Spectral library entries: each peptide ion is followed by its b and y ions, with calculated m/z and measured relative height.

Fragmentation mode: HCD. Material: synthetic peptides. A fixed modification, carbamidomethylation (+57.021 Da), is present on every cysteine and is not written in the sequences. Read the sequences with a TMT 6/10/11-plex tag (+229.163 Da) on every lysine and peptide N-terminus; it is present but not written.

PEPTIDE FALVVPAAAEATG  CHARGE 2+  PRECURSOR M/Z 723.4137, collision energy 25
177.087 = 4.00 (y2)
248.124 = 4.00 (y3)
377.167 = 2.00 (y4)
448.204 = 1.00 (y5)
561.360 = 3.00 (b3)
660.428 = 14.00 (b4)
687.331 = 8.00 (y8)
759.497 = 100.00 (b5)
927.586 = 9.00 (b7)
998.624 = 13.00 (b8)
1069.661 = 10.00 (b9)
1198.703 = 9.00 (b10)
1269.740 = 2.00 (b11)

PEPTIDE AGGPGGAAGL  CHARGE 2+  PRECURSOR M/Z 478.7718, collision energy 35
132.102 = 29.00 (y1)
189.123 = 42.99 (y2)
260.160 = 7.00 (y3)
301.207 = 6.00 (b1)
358.229 = 4.00 (b2)
415.250 = 18.01 (b3)
569.324 = 8.00 (b5)
626.346 = 100.00 (b6)
697.383 = 81.01 (b7)
768.420 = 22.00 (b8)
825.442 = 14.00 (b9)

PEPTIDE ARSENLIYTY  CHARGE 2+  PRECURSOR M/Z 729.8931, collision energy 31
182.081 = 15.00 (y1)
283.129 = 31.01 (y2)
394.217 = 17.00 (b5 2+)
446.192 = 5.00 (y3)
450.759 = 70.02 (b6 2+)
457.308 = 2.00 (b2)
507.301 = 100.00 (b7 2+)
588.832 = 81.01 (b8 2+)
639.356 = 39.99 (b9 2+)
673.383 = 4.00 (b4)
787.426 = 10.00 (b5)
900.510 = 39.99 (b6)
1013.594 = 58.98 (b7)
1158.579 = 1.00 (y9)
1176.657 = 21.00 (b8)
1277.705 = 3.00 (b9)

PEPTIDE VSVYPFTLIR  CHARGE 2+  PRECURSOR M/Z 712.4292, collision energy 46
175.119 = 77.00 (y1)
288.203 = 10.00 (y2)
329.239 = 38.99 (b1)
401.287 = 8.00 (y3)
416.271 = 68.02 (b2)
502.335 = 7.00 (y4)
515.339 = 81.01 (b3)
649.403 = 5.00 (y5)
678.402 = 100.00 (b4)
746.456 = 18.99 (y6)
775.455 = 4.00 (b5)
909.519 = 8.00 (y7)
922.524 = 9.00 (b6)
1008.588 = 3.00 (y8)
1023.571 = 3.00 (b7)
1095.620 = 13.00 (y9)

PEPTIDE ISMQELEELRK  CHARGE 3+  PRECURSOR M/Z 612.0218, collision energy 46
266.692 = 5.00 (y2 2+)
323.234 = 33.01 (y3 2+)
343.254 = 54.98 (b1)
376.276 = 100.00 (y1)
387.755 = 10.00 (y4 2+)
430.286 = 64.99 (b2)
508.819 = 11.00 (y6 2+)
561.327 = 54.98 (b3)
645.461 = 11.00 (y3)
689.385 = 60.99 (b4)
702.890 = 5.00 (y9 2+)
746.406 = 14.00 (y10 2+)
774.503 = 5.00 (y4)
818.428 = 72.02 (b5)
903.546 = 10.00 (y5)
931.512 = 13.00 (b6)
1016.630 = 10.00 (y6)
1060.555 = 13.00 (b7)
1145.673 = 9.00 (y7)
1189.597 = 4.00 (b8)
1273.731 = 6.00 (y8)
1491.804 = 9.00 (y10)

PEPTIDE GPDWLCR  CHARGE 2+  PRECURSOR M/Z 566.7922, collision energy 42
175.119 = 39.99 (y1)
287.192 = 17.00 (b1)
335.150 = 9.00 (y2)
384.244 = 2.00 (b2)
448.234 = 5.00 (y3)
499.271 = 100.00 (b3)
634.313 = 56.01 (y4)
685.351 = 33.01 (b4)
749.340 = 2.00 (y5)
798.435 = 8.00 (b5)
846.393 = 4.00 (y6)

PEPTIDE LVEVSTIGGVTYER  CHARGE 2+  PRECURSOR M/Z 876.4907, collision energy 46
175.119 = 68.99 (y1)
304.162 = 8.00 (y2)
343.254 = 100.00 (b1)
442.323 = 46.00 (b2)
467.225 = 8.00 (y3)
498.261 = 1.00 (y9 2+)
568.273 = 5.00 (y4)
571.365 = 77.00 (b3)
667.341 = 2.00 (y5)
670.434 = 23.00 (b4)
724.362 = 3.00 (y6)
757.466 = 18.01 (b5)
781.384 = 6.00 (y7)
858.513 = 9.00 (b6)
894.468 = 3.00 (y8)
995.516 = 2.00 (y9)
1028.619 = 3.00 (b8)
1082.548 = 3.00 (y10)
1085.640 = 3.00 (b9)
1181.616 = 2.00 (y11)
1310.659 = 1.00 (y12)
1409.727 = 1.00 (y13)

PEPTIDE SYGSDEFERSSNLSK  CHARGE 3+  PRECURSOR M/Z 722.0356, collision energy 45
317.202 = 58.01 (b1)
376.276 = 62.99 (y1)
463.308 = 60.99 (y2)
480.266 = 24.00 (b2)
510.804 = 8.00 (y7 2+)
537.287 = 18.01 (b3)
576.392 = 18.01 (y3)
624.319 = 18.01 (b4)
690.435 = 14.00 (y4)
713.380 = 12.00 (y10 2+)
739.346 = 100.00 (b5)
777.467 = 11.00 (y5)
864.499 = 18.01 (y6)
868.389 = 68.99 (b6)
1015.457 = 16.00 (b7)
1144.500 = 13.00 (b8)

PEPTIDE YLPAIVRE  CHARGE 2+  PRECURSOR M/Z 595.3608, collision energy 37
148.060 = 4.00 (y1)
304.162 = 10.00 (y2)
342.706 = 2.00 (y6 2+)
393.234 = 100.00 (b1)
403.230 = 8.00 (y3)
506.318 = 89.99 (b2)
516.314 = 5.00 (y4)
521.834 = 37.01 (b7 2+)
587.351 = 7.00 (y5)
603.370 = 4.00 (b3)
674.407 = 96.00 (b4)
684.404 = 79.98 (y6)
787.492 = 56.98 (b5)
797.488 = 33.01 (y7)
886.560 = 14.00 (b6)

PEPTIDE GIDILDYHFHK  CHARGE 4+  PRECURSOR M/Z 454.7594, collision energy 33
257.171 = 3.00 (y2 2+)
287.192 = 3.00 (b1)
320.847 = 1.00 (y5 3+)
330.705 = 4.00 (y3 2+)
376.276 = 18.01 (y1)
396.884 = 2.00 (y7 3+)
399.235 = 20.00 (y4 2+)
400.276 = 12.00 (b2)
480.766 = 23.00 (y5 2+)
513.335 = 35.01 (y2)
515.303 = 100.00 (b3)
538.280 = 43.99 (y6 2+)
594.822 = 29.00 (y7 2+)
628.387 = 32.01 (b4)
651.364 = 2.00 (y8 2+)
660.403 = 22.00 (y3)
797.462 = 1.00 (y4)
856.498 = 1.00 (b6)